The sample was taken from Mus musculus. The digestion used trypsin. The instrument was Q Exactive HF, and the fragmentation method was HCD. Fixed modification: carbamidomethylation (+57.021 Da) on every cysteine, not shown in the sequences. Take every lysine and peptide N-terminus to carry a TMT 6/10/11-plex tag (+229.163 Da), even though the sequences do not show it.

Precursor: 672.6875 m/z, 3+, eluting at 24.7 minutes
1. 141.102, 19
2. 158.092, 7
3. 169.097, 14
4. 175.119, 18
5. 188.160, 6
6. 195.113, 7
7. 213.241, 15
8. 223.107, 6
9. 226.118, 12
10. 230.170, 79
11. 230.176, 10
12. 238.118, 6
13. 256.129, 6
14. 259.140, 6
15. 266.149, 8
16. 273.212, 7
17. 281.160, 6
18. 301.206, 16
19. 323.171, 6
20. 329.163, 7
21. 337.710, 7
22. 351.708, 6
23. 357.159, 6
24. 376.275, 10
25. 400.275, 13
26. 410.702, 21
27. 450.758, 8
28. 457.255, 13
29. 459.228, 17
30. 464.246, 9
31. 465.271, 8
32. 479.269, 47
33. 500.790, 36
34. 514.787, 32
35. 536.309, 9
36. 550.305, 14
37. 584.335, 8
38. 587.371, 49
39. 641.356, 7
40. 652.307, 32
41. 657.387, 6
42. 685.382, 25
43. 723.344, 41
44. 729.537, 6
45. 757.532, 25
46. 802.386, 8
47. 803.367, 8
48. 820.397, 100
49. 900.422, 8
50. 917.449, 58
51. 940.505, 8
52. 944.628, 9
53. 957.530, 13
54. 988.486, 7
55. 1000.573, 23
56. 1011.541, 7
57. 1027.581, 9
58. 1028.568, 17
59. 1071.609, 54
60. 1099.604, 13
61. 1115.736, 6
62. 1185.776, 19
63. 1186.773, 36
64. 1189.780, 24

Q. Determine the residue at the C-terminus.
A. That is arginine (R).

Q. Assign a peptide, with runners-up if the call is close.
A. RNTTPTGAAPPAGMTSTR, near certain, 99%

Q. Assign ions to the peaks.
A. 175.119: y1, 464.246: y4, 652.307: y6, 723.344: y7, 820.397: y8, 410.702: y8++, 917.449: y9, 459.228: y9++, 988.486: y10, 351.708: b4++, 450.758: b6++, 957.530: b7, 479.269: b7++, 1028.568: b8, 514.787: b8++, 1099.604: b9, 550.305: b9++, 158.092: y1-NH3, 259.140: y2-NH3, 802.386: y8-H2O, 803.367: y8-NH3, 900.422: y9-NH3, 584.335: b3-NH3, 685.382: b4-NH3, 940.505: b7-NH3, 1011.541: b8-NH3, 1000.573: a8, 1071.609: a9, 141.102: int AP-CO, 169.097: int AP, 195.113: int PP, 226.118: int PAG, 238.118: int PTG-H2O, 256.129: int PTG, 266.149: int APP, 323.171: int PPAG, 357.159: int PAGM, 230.170: intact tag

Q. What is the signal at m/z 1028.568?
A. m/z 1028.568 is assigned as b8, that is, the first 8 residues (RNTTPTGA), charge 1+.

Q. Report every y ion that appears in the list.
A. y1, y4, y6, y7, y8, y9 and y10.

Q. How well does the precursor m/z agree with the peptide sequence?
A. The error is -0.7 ppm relative to the theoretical m/z of 672.6880.